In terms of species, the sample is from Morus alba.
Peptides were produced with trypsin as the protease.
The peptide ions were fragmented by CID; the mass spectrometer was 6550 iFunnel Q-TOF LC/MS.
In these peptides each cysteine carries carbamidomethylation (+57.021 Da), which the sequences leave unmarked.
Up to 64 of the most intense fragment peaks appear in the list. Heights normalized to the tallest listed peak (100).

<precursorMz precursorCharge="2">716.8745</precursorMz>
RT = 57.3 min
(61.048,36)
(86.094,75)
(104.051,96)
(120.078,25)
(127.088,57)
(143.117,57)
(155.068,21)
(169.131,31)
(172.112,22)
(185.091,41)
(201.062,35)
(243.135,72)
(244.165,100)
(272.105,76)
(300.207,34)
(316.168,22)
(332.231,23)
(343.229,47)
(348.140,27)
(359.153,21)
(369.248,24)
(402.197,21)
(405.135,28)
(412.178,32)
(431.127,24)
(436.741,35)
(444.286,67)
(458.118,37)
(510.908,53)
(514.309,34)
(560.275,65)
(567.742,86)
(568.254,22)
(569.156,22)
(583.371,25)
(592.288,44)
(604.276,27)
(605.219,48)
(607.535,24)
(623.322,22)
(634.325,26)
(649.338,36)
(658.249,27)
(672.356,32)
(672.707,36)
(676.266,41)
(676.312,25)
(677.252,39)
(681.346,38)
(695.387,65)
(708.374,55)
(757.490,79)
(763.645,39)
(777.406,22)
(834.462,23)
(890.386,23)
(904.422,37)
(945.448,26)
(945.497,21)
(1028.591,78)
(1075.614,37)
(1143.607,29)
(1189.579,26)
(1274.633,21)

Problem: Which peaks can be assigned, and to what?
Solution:
| m/z | ion |
|---|---|
| 244.165 | y2 +PK |
| 343.229 | y3 +V |
| 444.286 | y4 +T |
| 757.490 | y7 +LTV |
| 1028.591 | y10 +N[+0.9840]GV |
| 1143.607 | y11 +D |
| 681.346 | y13(2+) +SM |
| 676.266 | b7 |
| 890.386 | b9 +LT |
| 1189.579 | b12 +VTV |
| 672.356 | y13-H2O(2+) |
| 272.105 | b3-H2O |
| 658.249 | b7-H2O |
| 86.094 | immonium L/I |
| 104.051 | immonium M |

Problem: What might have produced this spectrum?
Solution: ASMDN[+0.9840]GVLTVTVPK
Conf.: probable, 95%
Competing matches: none in contention

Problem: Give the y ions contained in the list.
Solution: y2, y3, y4, y7, y10, y11 and y13.

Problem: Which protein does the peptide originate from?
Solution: SHSP domain-containing protein (L484_006026, W9QE87, Morus notabilis), residues 128 to 141.

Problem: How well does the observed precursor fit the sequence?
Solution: m/z calculated: 716.8712. Resulting error: +4.5 ppm.